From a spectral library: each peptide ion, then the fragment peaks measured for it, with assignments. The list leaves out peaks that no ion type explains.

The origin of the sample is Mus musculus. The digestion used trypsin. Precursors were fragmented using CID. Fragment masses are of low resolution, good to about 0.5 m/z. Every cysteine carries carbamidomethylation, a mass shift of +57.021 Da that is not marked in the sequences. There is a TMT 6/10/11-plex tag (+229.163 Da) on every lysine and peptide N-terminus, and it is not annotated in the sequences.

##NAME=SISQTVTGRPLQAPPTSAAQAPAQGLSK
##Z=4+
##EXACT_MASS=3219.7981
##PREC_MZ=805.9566
• (376.2; 8) = y1
• (377.3; 1) = y1 13C
• (463.1; 12) = y2
• (464.1; 3) = y2 13C
• (465.3; 16) = y7(2+)
• (500.8; 5) = y8(2+)
• (576.3; 3) = y3
• (577.2; 1) = y3 13C
• (580.4; 5) = b9(2+)
• (633.1; 10) = y4
• (634.2; 2) = y4 13C
• (764.9; 100) = b21(3+)
• (785.0; 23) = b13(2+)
• (929.2; 22) = y7
• (930.2; 11) = y7 13C
• (932.4; 2) = b16(2+)
• (1000.5; 3) = y8
• (1047.0; 4) = b19(2+)
• (1111.4; 16) = b20(2+) or y9-17
• (1146.3; 16) = b21(2+)
Estimated confidence: confident

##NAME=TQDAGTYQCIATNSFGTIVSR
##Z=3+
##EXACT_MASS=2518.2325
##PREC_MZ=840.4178
• (262.2; 18) = y2
• (361.2; 41) = y3
• (474.3; 36) = y4
• (575.3; 24) = y5
• (627.9; 59) = b9(2+)
• (632.4; 54) = y6
• (684.5; 46) = b10(2+)
• (719.7; 43) = b11(2+)
• (770.5; 49) = b12(2+)
• (779.2; 30) = y7
• (818.4; 21) = b13-18(2+)
• (827.4; 20) = b13(2+)
• (871.4; 72) = b14(2+)
• (935.8; 74) = b15-18(2+)
• (944.5; 14) = b15(2+)
• (966.2; 13) = b7
• (973.1; 25) = b16(2+)
• (980.5; 22) = y9
• (1014.6; 27) = b17-18(2+)
• (1023.8; 40) = b17(2+)
• (1063.3; 13) = y10-18
• (1080.2; 25) = b18(2+)
• (1081.4; 33) = y10
• (1082.4; 17) = y10 13C
• (1094.4; 14) = b8
• (1129.6; 100) = b19(2+)
• (1173.3; 16) = b20(2+)
• (1367.4; 20) = b10
• (1368.4; 14) = b10 13C
Estimated confidence: confident

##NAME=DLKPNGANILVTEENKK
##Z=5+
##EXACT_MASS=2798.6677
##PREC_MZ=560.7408
• (376.2; 18) = y1
• (377.2; 4) = y1 13C
• (408.2; 9) = b3(2+)
• (424.2; 14) = y3(2+)
• (430.3; 4) = a2
• (488.9; 44) = y4(2+)
• (549.5; 12) = y10(3+)
• (553.5; 46) = y5(2+)
• (603.8; 75) = y6(2+)
• (634.9; 35) = b8(2+)
• (653.5; 100) = y7(2+)
• (691.5; 60) = b9(2+)
• (710.0; 42) = y8(2+)
• (748.4; 14) = b10(2+)
Estimated confidence: confident

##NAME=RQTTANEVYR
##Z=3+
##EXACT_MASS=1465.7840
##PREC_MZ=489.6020
• (175.2; 12) = y1
• (338.2; 11) = y2
• (386.4; 7) = b1
• (394.4; 6) = b5(2+)
• (437.3; 37) = y3
• (438.3; 8) = y3 13C
• (451.5; 18) = b6(2+)
• (483.9; 88) = p-18(3+)
• (516.1; 100) = b7(2+)
• (565.3; 49) = b8(2+)
• (647.2; 50) = b9(2+)
• (680.3; 19) = y5
• (681.4; 10) = y5 13C
• (751.3; 13) = y6
• (752.3; 6) = y6 13C
Estimated confidence: confident